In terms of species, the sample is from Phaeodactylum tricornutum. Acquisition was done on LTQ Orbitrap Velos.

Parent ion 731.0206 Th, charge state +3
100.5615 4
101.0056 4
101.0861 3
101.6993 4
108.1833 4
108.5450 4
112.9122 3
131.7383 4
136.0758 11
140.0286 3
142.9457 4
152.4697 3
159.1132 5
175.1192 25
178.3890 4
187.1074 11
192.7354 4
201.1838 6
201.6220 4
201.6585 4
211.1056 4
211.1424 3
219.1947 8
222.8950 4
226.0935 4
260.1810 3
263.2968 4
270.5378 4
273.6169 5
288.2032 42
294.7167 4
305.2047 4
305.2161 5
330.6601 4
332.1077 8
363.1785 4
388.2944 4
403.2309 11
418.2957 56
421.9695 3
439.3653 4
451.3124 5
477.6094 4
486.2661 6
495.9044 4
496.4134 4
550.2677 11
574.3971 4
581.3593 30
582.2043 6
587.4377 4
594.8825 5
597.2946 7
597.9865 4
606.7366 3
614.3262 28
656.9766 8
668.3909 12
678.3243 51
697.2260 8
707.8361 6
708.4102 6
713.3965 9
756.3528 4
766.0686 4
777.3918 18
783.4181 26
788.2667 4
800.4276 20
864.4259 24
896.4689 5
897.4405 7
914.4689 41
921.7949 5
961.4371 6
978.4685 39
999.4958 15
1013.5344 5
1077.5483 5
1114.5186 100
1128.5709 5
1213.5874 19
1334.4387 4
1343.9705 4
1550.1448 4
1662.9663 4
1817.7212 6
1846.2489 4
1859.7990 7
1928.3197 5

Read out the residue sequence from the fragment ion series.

Precursor m/z 731.0206 at 3+ works out to 2190.040 Da neutral mass.

Start at 19.018 (water plus a proton) and follow the y series from the C-terminus:
y1 175.1192: +156.1014 = R
y2 288.2032: +113.0840 = L/I
y3 403.2309: +115.0277 = D
y4 550.2677: +147.0368 = M(+15.99)
y5 678.3243: +128.0566 = Q
y6 777.3918: +99.0675 = V
y7 864.4259: +87.0341 = S
y8 978.4685: +114.0426 = N
y9 1077.5483: +99.0798 = V
MH+ minus the last y ion: 1113.50 = a gap that this step does not resolve

The b series is read from the N-terminus and starts from a proton (1.007):
b1 418.2957: +417.2884 = L/I with the terminal +304.21
b2 581.3593: +163.0636 = Y
b3 668.3909: +87.0316 = S
b4 783.4181: +115.0272 = D
b6 999.4958: +216.0777 = a gap that could be D + T, or E + S
b7 1114.5186: +115.0228 = D
b8 1213.5874: +99.0688 = V

So far the sequence reads [iTRAQ8plex]-LYSD<gap 216.0777>DVNSVQM[Oxidation]DLR, with masses in place of the unread parts. Read L as L or I.

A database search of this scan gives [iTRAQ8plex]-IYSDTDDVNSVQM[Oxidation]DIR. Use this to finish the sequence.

TD accounts for the 216.0777 gap (calc. 216.075).
Calculated mass 2190.042 Da; observed 2190.040 Da.

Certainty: 0.99
Annotated peaks:
y1+	175.12
y2+	288.20
y3+	403.23
y4+	550.27
y5+	678.32
y6+	777.39
y7+	864.43
y8+	978.47
y9+	1077.55
b1+	418.30
b2+	581.36
b3+	668.39
b4+	783.42
b6+	999.50
b7+	1114.52
b8+	1213.59
y4-CH4SO+	486.27
y5-CH4SO+	614.33
y5-H2O++	330.66
y6-CH4SO+	713.40
y7-CH4SO+	800.43
y8-CH4SO+	914.47
y8-NH3+	961.44
y9-CH4SO+	1013.53
y10-CH4SO+	1128.57
internal-SV-CO	159.11
internal-SV	187.11
internal-DTD	332.11
immonium Y	136.08
cleaved tag	305.22